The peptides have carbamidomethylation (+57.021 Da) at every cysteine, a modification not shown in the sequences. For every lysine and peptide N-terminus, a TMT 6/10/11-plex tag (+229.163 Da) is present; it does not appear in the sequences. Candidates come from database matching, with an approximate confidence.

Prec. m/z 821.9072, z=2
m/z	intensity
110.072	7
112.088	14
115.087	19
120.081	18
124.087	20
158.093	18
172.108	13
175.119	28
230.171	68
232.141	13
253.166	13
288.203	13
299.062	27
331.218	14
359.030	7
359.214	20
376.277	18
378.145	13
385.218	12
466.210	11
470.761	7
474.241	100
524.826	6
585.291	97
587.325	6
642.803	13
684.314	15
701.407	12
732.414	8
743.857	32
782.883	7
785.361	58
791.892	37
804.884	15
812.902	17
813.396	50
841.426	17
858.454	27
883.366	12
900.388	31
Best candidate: EDLRDTFAAM(+31.99)GR 90%
Modifications: dioxidation on M10 | Monoisotopic mass: 1641.7984 Da | Error: +0.9 ppm | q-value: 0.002 | Stretches of unproven order: F7-A8, A9-M10
Explained peaks: [(474.241, "b2"), (585.291, "y10++"), (230.171, "tag ion"), (785.361, "y7"), (813.396, "prec-NH3++"), (900.388, "y8"), (175.119, "y1"), (858.454, "b5"), (359.214, "b1"), (158.093, "y1-NH3"), (120.081, "immonium F"), (812.902, "prec-H2O++"), (841.426, "b5-NH3"), (684.314, "y6"), (112.088, "immonium R-NH3"), (331.218, "a1"), (378.145, "y3-NH3"), (642.803, "y11++"), (232.141, "y2"), (385.218, "int(DLR)"), (883.366, "y8-NH3"), (466.210, "y4"), (587.325, "b3")]

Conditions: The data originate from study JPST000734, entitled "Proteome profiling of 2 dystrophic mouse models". The sample originates from Mus musculus. Cleaved with trypsin. Instrument = Q Exactive; fragmentation = HCD.